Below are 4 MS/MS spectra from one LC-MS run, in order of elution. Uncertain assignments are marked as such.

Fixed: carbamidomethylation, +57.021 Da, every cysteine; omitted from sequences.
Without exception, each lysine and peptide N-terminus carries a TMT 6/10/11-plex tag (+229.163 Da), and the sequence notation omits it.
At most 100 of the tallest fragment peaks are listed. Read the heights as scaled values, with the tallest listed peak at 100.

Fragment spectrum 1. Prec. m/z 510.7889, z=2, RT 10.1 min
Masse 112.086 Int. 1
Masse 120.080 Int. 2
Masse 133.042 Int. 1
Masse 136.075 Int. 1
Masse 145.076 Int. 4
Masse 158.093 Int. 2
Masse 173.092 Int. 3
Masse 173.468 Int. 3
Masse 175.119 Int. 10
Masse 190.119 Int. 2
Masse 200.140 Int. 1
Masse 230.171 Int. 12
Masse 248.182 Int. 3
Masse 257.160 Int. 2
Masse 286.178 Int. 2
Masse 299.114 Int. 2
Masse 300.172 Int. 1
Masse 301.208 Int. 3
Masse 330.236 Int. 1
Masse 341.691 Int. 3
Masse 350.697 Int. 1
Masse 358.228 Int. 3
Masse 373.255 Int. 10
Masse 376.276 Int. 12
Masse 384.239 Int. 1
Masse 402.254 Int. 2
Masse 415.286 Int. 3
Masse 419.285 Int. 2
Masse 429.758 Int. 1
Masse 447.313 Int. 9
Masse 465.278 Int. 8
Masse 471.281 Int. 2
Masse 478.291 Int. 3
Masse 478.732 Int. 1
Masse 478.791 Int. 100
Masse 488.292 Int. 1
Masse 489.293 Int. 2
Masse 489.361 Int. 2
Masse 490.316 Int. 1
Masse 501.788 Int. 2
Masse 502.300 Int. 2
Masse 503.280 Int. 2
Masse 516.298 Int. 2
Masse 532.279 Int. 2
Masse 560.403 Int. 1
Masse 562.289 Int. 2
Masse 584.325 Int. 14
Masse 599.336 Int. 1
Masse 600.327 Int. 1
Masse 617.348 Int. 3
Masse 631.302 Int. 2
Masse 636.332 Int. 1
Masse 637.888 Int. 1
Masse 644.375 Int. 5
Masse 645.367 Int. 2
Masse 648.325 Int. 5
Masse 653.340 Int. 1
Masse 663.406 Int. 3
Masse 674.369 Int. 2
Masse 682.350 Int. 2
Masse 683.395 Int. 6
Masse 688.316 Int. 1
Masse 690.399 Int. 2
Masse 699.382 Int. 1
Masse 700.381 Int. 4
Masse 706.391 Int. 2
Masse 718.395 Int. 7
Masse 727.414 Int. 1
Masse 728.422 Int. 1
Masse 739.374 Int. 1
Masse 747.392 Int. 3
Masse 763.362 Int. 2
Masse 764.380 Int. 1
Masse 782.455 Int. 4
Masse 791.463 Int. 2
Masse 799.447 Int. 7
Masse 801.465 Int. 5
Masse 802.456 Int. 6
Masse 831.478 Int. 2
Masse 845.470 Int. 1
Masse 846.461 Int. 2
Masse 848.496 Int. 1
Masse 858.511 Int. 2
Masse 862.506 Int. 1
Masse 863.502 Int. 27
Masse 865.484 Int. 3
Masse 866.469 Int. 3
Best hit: M(+15.99)GVDVVR
Posterior probability: 75%
Other candidates: nothing close
Peak labels: 175.119 y1 +R | 373.255 y3 +VV | 644.375 y6 +GVD | 648.325 b4 | 747.392 b5 +V | 846.461 b6 +V | 158.093 y1-NH3 | 257.160 y2-NH3 | 584.325 b4-CH4SO | 683.395 b5-CH4SO | 478.791 precursor-CH4SO²⁺ | 501.788 precursor-H2O²⁺ | 112.086 imm(R-NH3) | 230.171 tag ion

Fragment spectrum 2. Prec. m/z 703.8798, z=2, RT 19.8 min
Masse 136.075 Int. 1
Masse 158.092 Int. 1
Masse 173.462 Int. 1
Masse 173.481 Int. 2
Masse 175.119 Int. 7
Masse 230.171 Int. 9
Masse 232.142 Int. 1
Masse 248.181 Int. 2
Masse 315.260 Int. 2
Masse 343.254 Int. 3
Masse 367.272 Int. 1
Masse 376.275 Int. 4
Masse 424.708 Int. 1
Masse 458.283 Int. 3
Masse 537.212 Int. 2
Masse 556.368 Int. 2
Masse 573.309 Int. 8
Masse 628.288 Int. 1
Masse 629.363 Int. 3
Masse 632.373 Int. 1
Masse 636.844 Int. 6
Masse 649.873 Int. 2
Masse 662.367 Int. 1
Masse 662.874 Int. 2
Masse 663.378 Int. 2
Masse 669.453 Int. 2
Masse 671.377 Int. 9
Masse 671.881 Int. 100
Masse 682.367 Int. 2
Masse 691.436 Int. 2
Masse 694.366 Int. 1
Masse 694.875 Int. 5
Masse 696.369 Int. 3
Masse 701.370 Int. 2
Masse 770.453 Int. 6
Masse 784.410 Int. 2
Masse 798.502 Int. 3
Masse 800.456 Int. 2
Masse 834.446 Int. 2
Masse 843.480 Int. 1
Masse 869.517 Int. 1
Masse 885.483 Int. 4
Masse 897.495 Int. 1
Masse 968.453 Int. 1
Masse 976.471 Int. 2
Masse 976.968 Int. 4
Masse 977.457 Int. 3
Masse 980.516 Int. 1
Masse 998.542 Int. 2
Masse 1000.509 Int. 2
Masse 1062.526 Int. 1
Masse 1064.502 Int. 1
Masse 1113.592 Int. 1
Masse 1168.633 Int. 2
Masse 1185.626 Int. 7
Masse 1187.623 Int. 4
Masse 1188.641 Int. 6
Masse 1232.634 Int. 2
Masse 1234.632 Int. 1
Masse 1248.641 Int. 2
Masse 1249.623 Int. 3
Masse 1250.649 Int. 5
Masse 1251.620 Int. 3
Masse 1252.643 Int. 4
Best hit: LDDQM(+15.99)LTLGR
Posterior probability: 90%
Other candidates: nothing close
Peak labels: 175.119 y1 +R | 232.142 y2 +G | 834.446 y7 | 1064.502 y9 +DD | 343.254 b1 +L | 458.283 b2 +D | 573.309 b3 +D | 701.370 b4 +Q | 1062.526 b7 +M(+15.99)LT | 1232.634 b9 +LG | 158.092 y1-NH3 | 770.453 y7-CH4SO | 885.483 y8-CH4SO | 1000.509 y9-CH4SO | 784.410 b5-CH4SO | 998.542 b7-CH4SO | 315.260 a1 | 671.881 precursor-CH4SO²⁺ | 694.875 precursor-H2O²⁺ | 230.171 tag ion

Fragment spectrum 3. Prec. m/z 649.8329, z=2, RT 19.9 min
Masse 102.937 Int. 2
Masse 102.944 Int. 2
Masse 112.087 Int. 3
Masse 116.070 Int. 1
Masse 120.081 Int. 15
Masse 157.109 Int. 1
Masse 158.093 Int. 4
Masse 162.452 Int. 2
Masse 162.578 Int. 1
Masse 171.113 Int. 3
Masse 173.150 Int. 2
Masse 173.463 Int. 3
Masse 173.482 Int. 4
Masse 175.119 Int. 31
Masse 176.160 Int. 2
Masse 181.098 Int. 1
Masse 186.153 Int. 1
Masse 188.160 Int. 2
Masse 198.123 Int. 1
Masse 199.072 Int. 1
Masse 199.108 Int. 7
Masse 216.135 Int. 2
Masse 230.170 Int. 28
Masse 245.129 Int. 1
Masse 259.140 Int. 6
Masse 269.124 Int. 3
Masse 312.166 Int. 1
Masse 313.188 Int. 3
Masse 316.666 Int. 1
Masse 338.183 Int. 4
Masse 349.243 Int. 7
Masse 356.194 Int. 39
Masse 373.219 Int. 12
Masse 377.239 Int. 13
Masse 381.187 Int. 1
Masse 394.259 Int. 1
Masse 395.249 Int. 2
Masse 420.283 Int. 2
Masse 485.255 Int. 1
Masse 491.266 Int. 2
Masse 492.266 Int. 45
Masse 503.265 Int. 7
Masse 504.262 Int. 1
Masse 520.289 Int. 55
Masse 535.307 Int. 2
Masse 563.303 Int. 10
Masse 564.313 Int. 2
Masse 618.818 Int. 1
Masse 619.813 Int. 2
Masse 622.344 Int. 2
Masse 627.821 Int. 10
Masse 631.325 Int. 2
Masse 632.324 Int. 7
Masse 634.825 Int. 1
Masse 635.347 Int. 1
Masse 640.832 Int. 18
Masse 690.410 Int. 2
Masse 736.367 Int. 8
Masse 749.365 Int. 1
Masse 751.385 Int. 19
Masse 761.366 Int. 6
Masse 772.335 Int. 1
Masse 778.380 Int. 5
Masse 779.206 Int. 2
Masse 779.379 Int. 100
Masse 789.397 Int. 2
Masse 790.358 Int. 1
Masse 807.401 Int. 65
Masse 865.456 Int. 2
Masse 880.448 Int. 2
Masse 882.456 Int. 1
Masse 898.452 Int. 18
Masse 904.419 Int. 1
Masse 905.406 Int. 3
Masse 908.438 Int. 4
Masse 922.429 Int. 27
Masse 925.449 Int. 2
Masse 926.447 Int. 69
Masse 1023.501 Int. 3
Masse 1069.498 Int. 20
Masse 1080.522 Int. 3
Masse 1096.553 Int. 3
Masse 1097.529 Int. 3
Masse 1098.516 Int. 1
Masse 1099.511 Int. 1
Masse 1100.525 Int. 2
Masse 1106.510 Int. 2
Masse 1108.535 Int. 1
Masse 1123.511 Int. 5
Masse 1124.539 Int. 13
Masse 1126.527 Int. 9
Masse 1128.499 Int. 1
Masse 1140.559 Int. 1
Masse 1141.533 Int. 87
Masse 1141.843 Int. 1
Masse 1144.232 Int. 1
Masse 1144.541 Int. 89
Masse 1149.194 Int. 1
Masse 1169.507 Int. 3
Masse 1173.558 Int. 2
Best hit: FDASEFPTR
Posterior probability: 99%
Other candidates: nothing close
Peak labels: 175.119 y1 +R | 373.219 y3 +PT | 520.289 y4 +F | 736.367 y6 +SE | 807.401 y7 +A | 922.429 y8 +D | 377.239 b1 +F | 492.266 b2 +D | 563.303 b3 +A | 779.379 b5 +SE | 926.447 b6 +F | 1023.501 b7 +P | 1124.539 b8 +T | 157.109 y1-H2O | 158.093 y1-NH3 | 259.140 y2-NH3 | 356.194 y3-NH3 | 503.265 y4-NH3 | 631.325 y5-H2O | 789.397 y7-H2O | 904.419 y8-H2O | 905.406 y8-NH3 | 632.324 b4-H2O | 761.366 b5-H2O | 908.438 b6-H2O | 349.243 a1 | 535.307 a3 | 751.385 a5 | 898.452 a6 | 1096.553 a8 | 640.832 precursor-H2O²⁺ | 171.113 int. PT-CO | 181.098 int. PT-H2O | 199.108 int. PT | 245.129 int. FP | 112.087 imm(R-NH3) | 120.081 imm(F) | 230.170 tag ion

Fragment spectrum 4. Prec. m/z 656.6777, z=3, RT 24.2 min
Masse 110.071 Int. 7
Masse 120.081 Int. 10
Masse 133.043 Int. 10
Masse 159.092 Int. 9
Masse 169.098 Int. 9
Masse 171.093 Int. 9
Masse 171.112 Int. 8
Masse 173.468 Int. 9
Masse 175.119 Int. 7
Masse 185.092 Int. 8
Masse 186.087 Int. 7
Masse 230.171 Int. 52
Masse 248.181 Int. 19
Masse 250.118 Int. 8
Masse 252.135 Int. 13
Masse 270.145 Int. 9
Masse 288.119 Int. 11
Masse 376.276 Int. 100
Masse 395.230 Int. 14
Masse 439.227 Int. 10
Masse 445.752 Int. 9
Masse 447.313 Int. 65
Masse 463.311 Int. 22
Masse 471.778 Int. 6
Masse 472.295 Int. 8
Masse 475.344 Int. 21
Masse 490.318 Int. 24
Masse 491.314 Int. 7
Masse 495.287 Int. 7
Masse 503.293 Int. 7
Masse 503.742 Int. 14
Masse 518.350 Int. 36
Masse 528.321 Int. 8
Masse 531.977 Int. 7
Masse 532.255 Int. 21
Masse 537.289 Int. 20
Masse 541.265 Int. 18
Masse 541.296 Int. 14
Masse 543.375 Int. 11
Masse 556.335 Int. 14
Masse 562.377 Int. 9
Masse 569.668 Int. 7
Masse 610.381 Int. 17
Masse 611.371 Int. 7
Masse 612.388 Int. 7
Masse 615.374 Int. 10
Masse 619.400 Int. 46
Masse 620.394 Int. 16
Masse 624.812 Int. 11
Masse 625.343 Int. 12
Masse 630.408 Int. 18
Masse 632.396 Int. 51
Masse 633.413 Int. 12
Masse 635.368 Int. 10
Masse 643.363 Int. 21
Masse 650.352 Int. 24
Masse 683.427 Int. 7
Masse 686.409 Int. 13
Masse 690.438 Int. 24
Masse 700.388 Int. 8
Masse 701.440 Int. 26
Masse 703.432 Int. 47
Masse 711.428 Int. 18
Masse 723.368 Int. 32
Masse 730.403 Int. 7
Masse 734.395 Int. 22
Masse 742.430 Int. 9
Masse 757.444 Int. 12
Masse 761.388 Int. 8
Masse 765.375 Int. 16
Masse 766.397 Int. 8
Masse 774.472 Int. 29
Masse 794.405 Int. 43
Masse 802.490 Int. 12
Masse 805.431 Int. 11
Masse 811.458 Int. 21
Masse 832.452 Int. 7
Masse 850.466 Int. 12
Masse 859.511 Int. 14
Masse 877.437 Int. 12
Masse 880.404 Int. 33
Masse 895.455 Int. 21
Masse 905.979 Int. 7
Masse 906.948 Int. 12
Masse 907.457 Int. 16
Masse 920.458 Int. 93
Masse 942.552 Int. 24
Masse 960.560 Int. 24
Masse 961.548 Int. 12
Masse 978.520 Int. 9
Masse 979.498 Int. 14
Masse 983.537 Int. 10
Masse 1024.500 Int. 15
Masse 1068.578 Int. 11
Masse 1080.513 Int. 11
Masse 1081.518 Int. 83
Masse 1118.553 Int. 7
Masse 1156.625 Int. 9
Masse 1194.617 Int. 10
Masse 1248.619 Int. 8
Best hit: IEFDADPTCAGSVK
Posterior probability: 99%
Other candidates: nothing close
Peak labels: 376.276 y1 +K | 475.344 y2 +V | 562.377 y3 +S | 619.400 y4 +G | 690.438 y5 +A | 850.466 y6 +C | 472.295 b2 +IE | 734.395 b4 +FD | 805.431 b5 +A | 920.458 b6 +D | 1118.553 b8 +PT | 832.452 y6-H2O | 120.081 imm(F) | 133.043 imm(C(cam)) | 230.171 tag ion
Likely also present: GSYWATEGLAANAAK, charge 3, m/z 656.69; its peaks: 447.313 y2 | 518.350 y3 | 537.289 b3 | 632.396 y4 | 703.432 y5 | 723.368 b4 | 774.472 y6 | 794.405 b5 | 895.455 b6 | 1024.500 b7 | 1081.518 b8

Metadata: Organism: Chlamydomonas reinhardtii. Sample conditions: material: extracellular vesicles from culture medium. The digesting enzyme was trypsin. Spectra were recorded on Orbitrap Fusion using HCD fragmentation.